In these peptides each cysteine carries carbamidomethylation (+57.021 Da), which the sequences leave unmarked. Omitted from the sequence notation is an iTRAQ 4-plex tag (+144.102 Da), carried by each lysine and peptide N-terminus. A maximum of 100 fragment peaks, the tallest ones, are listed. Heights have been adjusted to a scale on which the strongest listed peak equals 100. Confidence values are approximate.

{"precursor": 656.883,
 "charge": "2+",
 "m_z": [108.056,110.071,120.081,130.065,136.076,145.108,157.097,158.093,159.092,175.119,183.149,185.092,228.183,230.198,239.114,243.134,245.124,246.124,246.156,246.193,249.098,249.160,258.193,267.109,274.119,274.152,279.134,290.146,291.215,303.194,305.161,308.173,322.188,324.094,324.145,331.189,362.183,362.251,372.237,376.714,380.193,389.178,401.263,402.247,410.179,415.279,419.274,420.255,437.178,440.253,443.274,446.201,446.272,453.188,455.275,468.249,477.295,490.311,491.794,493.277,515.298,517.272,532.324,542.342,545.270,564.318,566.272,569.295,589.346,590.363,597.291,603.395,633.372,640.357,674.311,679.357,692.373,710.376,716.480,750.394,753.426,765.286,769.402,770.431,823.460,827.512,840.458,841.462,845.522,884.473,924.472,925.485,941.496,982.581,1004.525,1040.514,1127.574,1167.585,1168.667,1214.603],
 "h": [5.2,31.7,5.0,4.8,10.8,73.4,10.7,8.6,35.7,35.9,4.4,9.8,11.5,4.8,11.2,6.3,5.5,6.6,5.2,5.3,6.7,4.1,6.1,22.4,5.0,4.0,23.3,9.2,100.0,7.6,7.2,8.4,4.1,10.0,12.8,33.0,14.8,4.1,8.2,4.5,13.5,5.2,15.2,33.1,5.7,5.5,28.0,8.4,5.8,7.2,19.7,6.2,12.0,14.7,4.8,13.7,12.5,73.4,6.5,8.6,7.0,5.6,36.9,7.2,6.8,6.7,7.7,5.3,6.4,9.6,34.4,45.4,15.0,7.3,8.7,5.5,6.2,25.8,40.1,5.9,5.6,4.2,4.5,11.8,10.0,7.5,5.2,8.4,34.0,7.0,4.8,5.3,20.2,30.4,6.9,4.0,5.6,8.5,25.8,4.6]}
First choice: WHELLAQK - confident
Chemical formula: C56[13C]6H97N15[15N]2O14
Matched intensity: 56%
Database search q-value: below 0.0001
Precursor neutral mass: 1311.751 Da
Order not shown by the fragments: none
Marked peaks: y(1) +K at 291.215; y(2) +Q at 419.274; y(3) +A at 490.311; y(4) +L at 603.395; y(5) +L at 716.480; y(6) +E at 845.522; y(7) +H at 982.581; y(7)++ at 491.794; b(1) +W at 331.189; b(2) +H at 468.249; b(3) +E at 597.291; b(4) +L at 710.376; b(5) +L at 823.460; y(2)-H2O at 401.263; y(2)-NH3 at 402.247; y(6)-H2O at 827.512; a(1) at 303.194; a(2) at 440.253; a(3) at 569.295; HE-CO internal at 239.114; EL internal at 243.134; HE-H2O internal at 249.098; HE internal at 267.109; HEL-H2O internal at 362.183; HEL internal at 380.193; HELL internal at 493.277; immonium H at 110.071; immonium W at 159.092; intact tag at 145.108

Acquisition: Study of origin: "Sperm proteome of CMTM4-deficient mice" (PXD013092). The sample under study is from Mus musculus. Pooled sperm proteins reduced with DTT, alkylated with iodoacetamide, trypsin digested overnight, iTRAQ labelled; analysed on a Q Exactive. Conditions of this sample: material: sperm; itraq mix: Cmtm4 knockout and wild type. The peptides result from digestion with trypsin. Run on Q Exactive.